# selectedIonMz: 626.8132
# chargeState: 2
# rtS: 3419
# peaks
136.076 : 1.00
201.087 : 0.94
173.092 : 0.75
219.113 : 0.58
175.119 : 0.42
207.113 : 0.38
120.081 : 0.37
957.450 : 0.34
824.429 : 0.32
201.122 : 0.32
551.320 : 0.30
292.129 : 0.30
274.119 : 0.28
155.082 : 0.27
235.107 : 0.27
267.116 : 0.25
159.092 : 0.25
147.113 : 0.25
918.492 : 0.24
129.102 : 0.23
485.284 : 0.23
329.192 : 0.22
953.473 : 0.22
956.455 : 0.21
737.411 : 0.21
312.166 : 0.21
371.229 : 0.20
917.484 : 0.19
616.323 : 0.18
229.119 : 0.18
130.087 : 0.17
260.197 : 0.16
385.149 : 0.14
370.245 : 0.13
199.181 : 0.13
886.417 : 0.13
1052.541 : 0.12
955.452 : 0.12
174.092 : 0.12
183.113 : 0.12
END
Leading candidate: AEVESWYQIK
Estimated confidence: 0.99
Mods: none | Formula: C58H85N13O18 | Precursor error: -1.4 ppm | Explained intensity: 54% | Cleavages seen: 6 of 9 | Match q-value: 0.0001 | From protein: Keratin, type II cytoskeletal 4 (Krt4, P07744) | Organism: Mus musculus | Neutral mass: 1251.612 Da | Stretches of unproven order: A1-E2, S5-W6, Y7-Q8
Fragment ions: 147.113 (y1), 260.197 (y2), 551.320 (y4), 824.429 (y6), 953.473 (y7), 1052.541 (y8), 201.087 (b2), 129.102 (y1-H2O), 130.087 (y1-NH3), 370.245 (y3-H2O), 371.229 (y3-NH3), 173.092 (a2), 201.122 (int EV-CO), 229.119 (int EV), 274.119 (int SW), 292.129 (int YQ), 136.076 (imm. Y), 159.092 (imm. W)

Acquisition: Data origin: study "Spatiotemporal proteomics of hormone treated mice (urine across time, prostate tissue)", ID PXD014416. Material from Mus musculus was analysed. Sample details: material: prostate; treatment: untreated; time: 8 weeks. The protein sample was treated with trypsin for digestion. Peptides were fragmented with HCD and the spectra were recorded on Q Exactive.